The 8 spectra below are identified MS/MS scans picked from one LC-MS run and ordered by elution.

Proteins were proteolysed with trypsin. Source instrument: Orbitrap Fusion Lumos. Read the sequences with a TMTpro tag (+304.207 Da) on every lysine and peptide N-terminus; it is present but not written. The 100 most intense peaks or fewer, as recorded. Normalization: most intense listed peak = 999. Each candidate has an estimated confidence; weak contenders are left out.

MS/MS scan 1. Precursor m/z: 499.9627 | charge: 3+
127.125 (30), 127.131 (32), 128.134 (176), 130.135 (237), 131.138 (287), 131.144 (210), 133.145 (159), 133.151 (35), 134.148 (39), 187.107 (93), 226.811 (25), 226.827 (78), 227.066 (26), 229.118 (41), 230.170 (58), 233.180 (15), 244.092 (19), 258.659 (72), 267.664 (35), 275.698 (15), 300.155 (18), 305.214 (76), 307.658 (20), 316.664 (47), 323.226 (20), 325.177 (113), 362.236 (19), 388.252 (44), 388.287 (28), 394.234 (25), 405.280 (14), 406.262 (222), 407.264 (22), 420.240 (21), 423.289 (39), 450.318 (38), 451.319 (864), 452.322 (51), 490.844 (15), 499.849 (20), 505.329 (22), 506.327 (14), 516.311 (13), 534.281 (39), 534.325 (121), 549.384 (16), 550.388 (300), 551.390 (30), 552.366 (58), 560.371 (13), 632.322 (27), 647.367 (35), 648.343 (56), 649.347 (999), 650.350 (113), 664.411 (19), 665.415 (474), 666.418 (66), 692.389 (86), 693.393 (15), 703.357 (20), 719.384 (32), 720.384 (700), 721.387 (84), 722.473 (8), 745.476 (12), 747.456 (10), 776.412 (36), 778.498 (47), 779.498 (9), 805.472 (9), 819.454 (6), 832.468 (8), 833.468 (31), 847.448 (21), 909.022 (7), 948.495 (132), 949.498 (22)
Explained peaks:
451.319  y(1)
550.388  y(2)
275.698  y(2)++
665.415  y(3)
778.498  y(4)
406.262  b(1)
534.325  b(2)
649.347  b(3)
720.384  b(4)
833.468  b(5)
948.495  b(6)
516.311  b(2)-H2O
632.322  b(3)-NH3
703.357  b(4)-NH3
692.389  a(4)
805.472  a(5)
229.118  ID internal
244.092  QD internal
300.155  DAI internal
305.214  cleaved tag
127.125  reporter ion
127.131  reporter ion
128.134  reporter ion
130.135  reporter ion
131.138  reporter ion
131.144  reporter ion
133.145  reporter ion
133.151  reporter ion
134.148  reporter ion
407.264  b(1) 13C
452.322  y(1) 13C
551.390  y(2) 13C
650.350  b(3) 13C
666.418  y(3) 13C
693.393  a(4) 13C
721.387  b(4) 13C
779.498  y(4) 13C
949.498  b(6) 13C
First choice: TQDAIDVK
Certainty: 0.99

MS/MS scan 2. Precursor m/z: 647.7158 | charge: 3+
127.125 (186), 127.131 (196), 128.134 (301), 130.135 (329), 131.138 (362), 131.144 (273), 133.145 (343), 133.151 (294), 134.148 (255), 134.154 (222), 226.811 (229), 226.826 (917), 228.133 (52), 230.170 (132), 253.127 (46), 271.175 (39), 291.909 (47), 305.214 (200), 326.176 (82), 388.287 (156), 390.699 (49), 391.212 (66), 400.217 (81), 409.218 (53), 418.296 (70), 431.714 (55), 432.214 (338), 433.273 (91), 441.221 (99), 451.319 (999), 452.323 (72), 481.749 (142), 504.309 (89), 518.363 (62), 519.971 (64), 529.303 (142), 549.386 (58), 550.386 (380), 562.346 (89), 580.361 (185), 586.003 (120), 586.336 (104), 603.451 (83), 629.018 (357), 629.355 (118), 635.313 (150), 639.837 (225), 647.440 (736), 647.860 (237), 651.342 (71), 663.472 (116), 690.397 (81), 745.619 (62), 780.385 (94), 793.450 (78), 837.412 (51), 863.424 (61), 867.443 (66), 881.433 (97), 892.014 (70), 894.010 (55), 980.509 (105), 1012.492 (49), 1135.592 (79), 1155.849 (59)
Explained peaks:
451.319  y(1)
550.386  y(2)
663.472  y(3)
433.273  b(1)
504.309  b(2)
651.342  b(3)
780.385  b(4)
881.433  b(5)
980.509  b(6)
863.424  b(5)-H2O
305.214  cleaved tag
127.125  reporter ion
127.131  reporter ion
128.134  reporter ion
130.135  reporter ion
131.138  reporter ion
131.144  reporter ion
133.145  reporter ion
133.151  reporter ion
134.148  reporter ion
134.154  reporter ion
452.323  y(1) 13C
First choice: QAM[Oxidation]ETVINALVK
Certainty: 0.99

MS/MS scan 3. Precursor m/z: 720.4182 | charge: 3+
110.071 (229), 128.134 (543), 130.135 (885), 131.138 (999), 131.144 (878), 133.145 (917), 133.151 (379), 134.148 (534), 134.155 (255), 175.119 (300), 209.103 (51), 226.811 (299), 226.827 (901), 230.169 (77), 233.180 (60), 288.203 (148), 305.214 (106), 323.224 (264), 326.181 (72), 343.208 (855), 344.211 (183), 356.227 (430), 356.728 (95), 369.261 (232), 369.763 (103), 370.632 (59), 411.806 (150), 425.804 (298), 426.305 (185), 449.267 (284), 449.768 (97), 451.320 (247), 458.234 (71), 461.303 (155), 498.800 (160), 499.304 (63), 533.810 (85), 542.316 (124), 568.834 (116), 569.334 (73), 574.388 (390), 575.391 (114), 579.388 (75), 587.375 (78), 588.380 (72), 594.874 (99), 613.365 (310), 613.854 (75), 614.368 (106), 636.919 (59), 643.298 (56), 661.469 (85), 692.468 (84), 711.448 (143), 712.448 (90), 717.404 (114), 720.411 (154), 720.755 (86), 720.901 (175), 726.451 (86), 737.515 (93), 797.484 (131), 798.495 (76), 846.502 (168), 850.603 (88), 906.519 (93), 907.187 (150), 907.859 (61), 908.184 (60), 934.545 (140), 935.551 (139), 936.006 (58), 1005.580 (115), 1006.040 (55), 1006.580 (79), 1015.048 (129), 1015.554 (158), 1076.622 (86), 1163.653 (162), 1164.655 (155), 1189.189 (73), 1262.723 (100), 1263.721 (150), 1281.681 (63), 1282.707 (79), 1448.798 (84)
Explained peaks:
175.119  y(1)
288.203  y(2)
613.365  y(5)
726.451  y(6)
797.484  y(7)
934.545  y(8)
1005.580  y(9)
1076.622  y(10)
1163.653  y(11)
1262.723  y(12)
1448.798  y(13)
461.303  b(2)
574.388  b(3)
711.448  b(4)
356.227  b(4)++
449.267  b(5)++
498.800  b(6)++
542.316  b(7)++
717.404  b(11)++
568.834  b(8)-H2O++
209.103  AH internal
110.071  imm H
305.214  cleaved tag
128.134  reporter ion
130.135  reporter ion
131.138  reporter ion
131.144  reporter ion
133.145  reporter ion
133.151  reporter ion
134.148  reporter ion
134.155  reporter ion
356.728  b(4)++ 13C
449.768  b(5)++ 13C
499.304  b(6)++ 13C
569.334  b(8)-H2O++ 13C
575.391  b(3) 13C
614.368  y(5) 13C
712.448  b(4) 13C
935.551  y(8) 13C
1006.580  y(9) 13C
1164.655  y(11) 13C
1263.721  y(12) 13C
First choice: GVIHWVSAAHALPVEIR
Certainty: 0.99

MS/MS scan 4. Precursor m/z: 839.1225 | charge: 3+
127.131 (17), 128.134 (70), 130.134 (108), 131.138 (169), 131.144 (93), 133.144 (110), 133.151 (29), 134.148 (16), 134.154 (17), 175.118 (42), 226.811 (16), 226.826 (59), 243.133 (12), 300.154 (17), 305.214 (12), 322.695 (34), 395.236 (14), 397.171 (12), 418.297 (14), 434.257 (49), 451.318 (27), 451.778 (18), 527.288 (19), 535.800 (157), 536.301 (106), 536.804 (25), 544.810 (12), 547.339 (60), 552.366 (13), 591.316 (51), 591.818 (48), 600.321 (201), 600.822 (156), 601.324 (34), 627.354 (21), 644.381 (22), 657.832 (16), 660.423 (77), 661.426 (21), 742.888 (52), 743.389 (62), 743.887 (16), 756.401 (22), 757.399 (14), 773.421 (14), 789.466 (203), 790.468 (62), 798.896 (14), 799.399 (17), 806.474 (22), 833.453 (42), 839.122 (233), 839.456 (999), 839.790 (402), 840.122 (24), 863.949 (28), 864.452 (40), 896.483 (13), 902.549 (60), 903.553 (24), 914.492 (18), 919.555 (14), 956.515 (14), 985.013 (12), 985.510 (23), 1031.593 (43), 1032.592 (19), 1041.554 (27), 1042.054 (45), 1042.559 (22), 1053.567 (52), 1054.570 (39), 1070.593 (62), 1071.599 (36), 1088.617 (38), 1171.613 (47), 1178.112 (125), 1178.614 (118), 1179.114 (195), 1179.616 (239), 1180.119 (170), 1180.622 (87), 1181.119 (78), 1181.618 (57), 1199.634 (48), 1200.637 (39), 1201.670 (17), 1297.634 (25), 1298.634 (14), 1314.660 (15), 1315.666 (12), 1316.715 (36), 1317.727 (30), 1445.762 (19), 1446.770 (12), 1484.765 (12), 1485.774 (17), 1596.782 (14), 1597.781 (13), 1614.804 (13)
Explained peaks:
175.118  y(1)
644.381  y(5)
322.695  y(5)++
773.421  y(6)
1070.593  y(9)
535.800  y(9)++
1199.634  y(10)
600.321  y(10)++
1314.660  y(11)
657.832  y(11)++
1484.765  y(13)
742.888  y(13)++
863.949  y(15)++
985.013  y(17)++
1041.554  y(18)++
434.257  b(1)
547.339  b(2)
660.423  b(3)
789.466  b(4)
902.549  b(5)
1031.593  b(6)
1088.617  b(7)
1316.715  b(9)
1445.762  b(10)
627.354  y(5)-NH3
756.401  y(6)-NH3
956.515  y(8)-NH3
1053.567  y(9)-NH3
527.288  y(9)-NH3++
591.316  y(10)-H2O++
1297.634  y(11)-NH3
1596.782  y(14)-NH3
798.896  y(14)-NH3++
833.453  precursor-NH3+++
839.122  precursor+++
243.133  LE internal
300.154  IEG internal
305.214  cleaved tag
127.131  reporter ion
128.134  reporter ion
130.134  reporter ion
131.138  reporter ion
131.144  reporter ion
133.144  reporter ion
133.151  reporter ion
134.148  reporter ion
134.154  reporter ion
536.301  y(9)++ 13C
536.804  y(9)++ 13C2
591.818  y(10)-H2O++ 13C
600.822  y(10)++ 13C
601.324  y(10)++ 13C2
661.426  b(3) 13C
743.389  y(13)++ 13C
743.887  y(13)++ 13C2
757.399  y(6)-NH3 13C
790.468  b(4) 13C
799.399  y(14)-NH3++ 13C
864.452  y(15)++ 13C
903.553  b(5) 13C
985.510  y(17)++ 13C
1032.592  b(6) 13C
1042.054  y(18)++ 13C
1042.559  y(18)++ 13C2
1054.570  y(9)-NH3 13C
1071.599  y(9) 13C
1200.637  y(10) 13C
1298.634  y(11)-NH3 13C
1315.666  y(11) 13C
1317.727  b(9) 13C
1446.770  b(10) 13C
1485.774  y(13) 13C
1597.781  y(14)-NH3 13C
First choice: ELLEIEGLDEPTVEALRER
Certainty: 0.99

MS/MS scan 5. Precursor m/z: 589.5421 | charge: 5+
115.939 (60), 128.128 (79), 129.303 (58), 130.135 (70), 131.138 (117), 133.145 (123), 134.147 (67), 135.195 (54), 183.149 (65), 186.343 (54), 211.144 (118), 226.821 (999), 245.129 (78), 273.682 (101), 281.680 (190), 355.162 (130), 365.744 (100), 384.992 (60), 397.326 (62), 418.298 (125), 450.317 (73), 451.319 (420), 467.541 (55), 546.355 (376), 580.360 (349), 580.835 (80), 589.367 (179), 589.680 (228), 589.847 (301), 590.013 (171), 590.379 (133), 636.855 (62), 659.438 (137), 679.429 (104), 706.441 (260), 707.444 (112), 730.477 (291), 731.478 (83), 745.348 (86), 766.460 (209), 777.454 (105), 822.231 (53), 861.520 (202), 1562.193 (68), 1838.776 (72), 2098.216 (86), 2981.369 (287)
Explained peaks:
451.319  y(1)
580.360  y(2)
679.429  y(3)
766.460  y(4)
418.298  b(1)
546.355  b(2)
659.438  b(3)
730.477  b(4)
861.520  b(5)
281.680  y(2)-H2O++
580.835  y(8)-H2O++
183.149  PL-CO internal
211.144  PL internal
355.162  PQE internal
128.128  reporter ion
130.135  reporter ion
131.138  reporter ion
133.145  reporter ion
134.147  reporter ion
731.478  b(4) 13C
First choice: LQLAMPLLPQEVQQQGVSVEK
Certainty: 0.90

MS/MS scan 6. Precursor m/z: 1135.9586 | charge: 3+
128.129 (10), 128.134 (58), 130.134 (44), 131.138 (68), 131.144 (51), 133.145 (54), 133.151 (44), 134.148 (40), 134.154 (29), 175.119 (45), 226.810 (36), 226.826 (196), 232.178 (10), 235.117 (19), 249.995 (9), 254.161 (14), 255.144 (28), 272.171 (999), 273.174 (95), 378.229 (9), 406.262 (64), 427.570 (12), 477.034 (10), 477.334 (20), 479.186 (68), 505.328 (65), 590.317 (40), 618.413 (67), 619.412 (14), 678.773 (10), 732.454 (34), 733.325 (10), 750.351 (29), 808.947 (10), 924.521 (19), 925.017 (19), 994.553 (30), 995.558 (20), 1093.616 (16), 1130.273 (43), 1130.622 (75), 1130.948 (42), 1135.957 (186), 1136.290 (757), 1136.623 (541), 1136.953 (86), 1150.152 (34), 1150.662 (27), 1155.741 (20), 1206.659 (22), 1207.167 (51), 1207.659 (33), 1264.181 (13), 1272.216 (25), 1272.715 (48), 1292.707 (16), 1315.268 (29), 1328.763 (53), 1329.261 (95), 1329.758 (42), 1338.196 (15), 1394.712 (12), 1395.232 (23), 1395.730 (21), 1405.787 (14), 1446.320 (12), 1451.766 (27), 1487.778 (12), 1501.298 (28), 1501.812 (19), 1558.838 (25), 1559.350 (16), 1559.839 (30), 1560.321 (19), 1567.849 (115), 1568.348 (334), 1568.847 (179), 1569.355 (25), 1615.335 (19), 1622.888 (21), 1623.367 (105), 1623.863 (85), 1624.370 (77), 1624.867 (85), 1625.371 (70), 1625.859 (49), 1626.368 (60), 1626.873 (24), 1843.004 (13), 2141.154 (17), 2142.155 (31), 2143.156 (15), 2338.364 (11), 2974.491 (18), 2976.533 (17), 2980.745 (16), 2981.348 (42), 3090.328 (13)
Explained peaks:
175.119  y(1)
272.171  y(2)
750.351  y(6)
1558.838  y(13)
1206.659  y(22)++
1264.181  y(23)++
1394.712  y(25)++
406.262  b(1)
505.328  b(2)
618.413  b(3)
732.454  b(4)
994.553  b(6)
1292.707  b(9)
1405.787  b(10)
924.521  b(15)++
1093.616  b(18)++
1150.152  b(19)++
1272.216  b(21)++
1328.763  b(22)++
1567.849  b(26)++
254.161  y(2)-H2O
255.144  y(2)-NH3
733.325  y(6)-NH3
477.334  a(2)
1130.273  precursor-NH3+++
1135.957  precursor+++
235.117  PH internal
479.186  PHED internal
128.129  reporter ion
128.134  reporter ion
130.134  reporter ion
131.138  reporter ion
131.144  reporter ion
133.145  reporter ion
133.151  reporter ion
134.148  reporter ion
134.154  reporter ion
273.174  y(2) 13C
619.412  b(3) 13C
925.017  b(15)++ 13C
995.558  b(6) 13C
1150.662  b(19)++ 13C
1207.167  y(22)++ 13C
1207.659  y(22)++ 13C2
1272.715  b(21)++ 13C
1329.261  b(22)++ 13C
1329.758  b(22)++ 13C2
1559.839  y(13) 13C
1568.348  b(26)++ 13C
1568.847  b(26)++ 13C2
1569.355  b(26)++ 13C3
First choice: TVINFDNAIIAAGSRPIQLPFIPHEDPR
Certainty: 0.99

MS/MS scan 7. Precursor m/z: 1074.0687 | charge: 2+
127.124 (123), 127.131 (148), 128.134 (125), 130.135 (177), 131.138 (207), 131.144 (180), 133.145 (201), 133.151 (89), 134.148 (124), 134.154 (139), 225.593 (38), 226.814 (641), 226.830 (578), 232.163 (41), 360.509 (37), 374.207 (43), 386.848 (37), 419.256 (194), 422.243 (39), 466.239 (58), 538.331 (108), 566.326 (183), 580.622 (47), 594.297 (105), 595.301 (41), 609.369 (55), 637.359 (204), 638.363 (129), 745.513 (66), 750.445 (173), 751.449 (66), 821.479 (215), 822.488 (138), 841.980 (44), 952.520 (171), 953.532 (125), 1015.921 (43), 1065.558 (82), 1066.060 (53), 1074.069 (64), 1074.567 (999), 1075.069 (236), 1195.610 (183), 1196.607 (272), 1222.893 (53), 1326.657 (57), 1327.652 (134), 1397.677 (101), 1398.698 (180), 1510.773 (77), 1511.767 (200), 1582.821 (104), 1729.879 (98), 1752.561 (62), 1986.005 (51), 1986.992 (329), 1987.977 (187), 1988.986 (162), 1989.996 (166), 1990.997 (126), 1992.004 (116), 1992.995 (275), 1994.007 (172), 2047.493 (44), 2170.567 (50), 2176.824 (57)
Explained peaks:
466.239  y(4)
594.297  y(5)
1195.610  y(10)
1326.657  y(11)
1397.677  y(12)
1510.773  y(13)
419.256  b(1)
566.326  b(2)
637.359  b(3)
750.445  b(4)
821.479  b(5)
952.520  b(6)
538.331  a(2)
609.369  a(3)
1065.558  precursor-NH3++
1074.069  precursor++
374.207  PYL internal
127.124  reporter ion
127.131  reporter ion
128.134  reporter ion
130.135  reporter ion
131.138  reporter ion
131.144  reporter ion
133.145  reporter ion
133.151  reporter ion
134.148  reporter ion
134.154  reporter ion
595.301  y(5) 13C
638.363  b(3) 13C
751.449  b(4) 13C
822.488  b(5) 13C
953.532  b(6) 13C
1066.060  precursor-NH3++ 13C
First choice: NFALAMPYLVEQGFSR
Certainty: 0.99

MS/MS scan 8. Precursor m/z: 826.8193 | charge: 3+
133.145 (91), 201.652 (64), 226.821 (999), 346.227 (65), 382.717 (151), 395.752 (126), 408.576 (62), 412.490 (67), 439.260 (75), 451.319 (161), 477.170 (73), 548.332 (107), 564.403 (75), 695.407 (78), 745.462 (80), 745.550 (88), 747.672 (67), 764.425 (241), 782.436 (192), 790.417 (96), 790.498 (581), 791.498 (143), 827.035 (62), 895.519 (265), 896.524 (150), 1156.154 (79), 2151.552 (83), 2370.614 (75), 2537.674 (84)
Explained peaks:
451.319  y(1)
564.403  y(2)
790.498  y(4)
395.752  y(4)++
548.332  b(3)
695.407  b(4)
782.436  b(5)
895.519  b(6)
764.425  b(5)-H2O
133.145  reporter ion
791.498  y(4) 13C
896.524  b(6) 13C
First choice: TAAFSLPLLQNLDPELK
Certainty: 0.90